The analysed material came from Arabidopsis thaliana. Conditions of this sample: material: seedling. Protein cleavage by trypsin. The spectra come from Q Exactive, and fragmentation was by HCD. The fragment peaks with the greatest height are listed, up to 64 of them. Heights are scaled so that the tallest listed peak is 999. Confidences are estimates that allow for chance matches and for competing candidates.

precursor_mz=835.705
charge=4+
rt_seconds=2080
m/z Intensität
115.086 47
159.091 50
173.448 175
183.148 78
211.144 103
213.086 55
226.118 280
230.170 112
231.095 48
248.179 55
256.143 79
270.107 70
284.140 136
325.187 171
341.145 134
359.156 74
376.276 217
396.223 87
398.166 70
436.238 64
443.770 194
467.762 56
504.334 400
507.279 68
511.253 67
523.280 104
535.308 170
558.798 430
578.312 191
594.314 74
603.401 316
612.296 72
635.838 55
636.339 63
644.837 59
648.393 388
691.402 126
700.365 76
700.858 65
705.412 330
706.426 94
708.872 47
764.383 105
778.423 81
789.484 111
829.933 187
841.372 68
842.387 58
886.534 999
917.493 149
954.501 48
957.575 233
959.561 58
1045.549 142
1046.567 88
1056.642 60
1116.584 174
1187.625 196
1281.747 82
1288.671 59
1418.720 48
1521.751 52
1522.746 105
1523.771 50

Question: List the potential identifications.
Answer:
- (tmt)-SAFLGPDQAATEQLLATDPQVAPWVQK(tmt) (very strong)

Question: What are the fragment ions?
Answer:
imm. W 159.091
PD internal 213.086
PQ internal 226.118
intact tag 230.170
PW-CO internal 256.143
GPD internal 270.107
PW internal 284.140
PQV internal 325.187
PDQ internal 341.145
TEQ internal 359.156
y1 376.276
PQVA internal 396.223
GPDQ internal 398.166
y5²⁺ 443.770
y2 504.334
b3 535.308
y3 603.401
b4 648.393
b5 705.412
y4 789.484
y5 886.534
b7 917.493
y6 957.575
b8 1045.549
y7 1056.642
b9 1116.584
b10 1187.625
y9 1281.747
b11 1288.671